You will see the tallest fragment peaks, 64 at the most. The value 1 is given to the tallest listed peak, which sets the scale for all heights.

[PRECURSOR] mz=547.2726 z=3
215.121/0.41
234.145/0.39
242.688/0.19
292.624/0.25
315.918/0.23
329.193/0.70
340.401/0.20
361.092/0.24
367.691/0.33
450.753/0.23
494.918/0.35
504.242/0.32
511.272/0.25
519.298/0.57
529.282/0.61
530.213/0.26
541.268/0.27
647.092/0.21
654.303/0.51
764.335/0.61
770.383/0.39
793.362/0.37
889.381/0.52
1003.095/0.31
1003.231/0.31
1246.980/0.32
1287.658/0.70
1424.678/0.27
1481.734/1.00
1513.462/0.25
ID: TGGHRPQISDEEVSK - toss-up or TGGHRPQLSDEEVSK - toss-up
I/L variants: identical fragment masses.
Annotated peaks (top candidate):
215.121/0.41 "none"
234.145/0.39 "y2"
242.688/0.19 "none"
292.624/0.25 "none"
315.918/0.23 "none"
329.193/0.70 "none"
340.401/0.20 "none"
361.092/0.24 "none"
367.691/0.33 "b7++"
450.753/0.23 "none"
494.918/0.35 "none"
504.242/0.32 "none"
511.272/0.25 "none"
519.298/0.57 "none"
529.282/0.61 "none"
530.213/0.26 "none"
541.268/0.27 "p-H2O+++"
647.092/0.21 "none"
654.303/0.51 "b12++"
764.335/0.61 "none"
770.383/0.39 "none"
793.362/0.37 "y7"
889.381/0.52 "none"
1003.095/0.31 "none"
1003.231/0.31 "none"
1246.980/0.32 "none"
1287.658/0.70 "y11"
1424.678/0.27 "none"
1481.734/1.00 "y13"
1513.462/0.25 "none"

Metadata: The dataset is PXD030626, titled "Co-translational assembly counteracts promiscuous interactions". The sample was prepared from Saccharomyces cerevisiae. The sample: material: affinity pull-down eluate. Digestion enzyme: trypsin. Instrument: Orbitrap Fusion Lumos. The software merged each recognised isotope cluster into one peak at charge 1.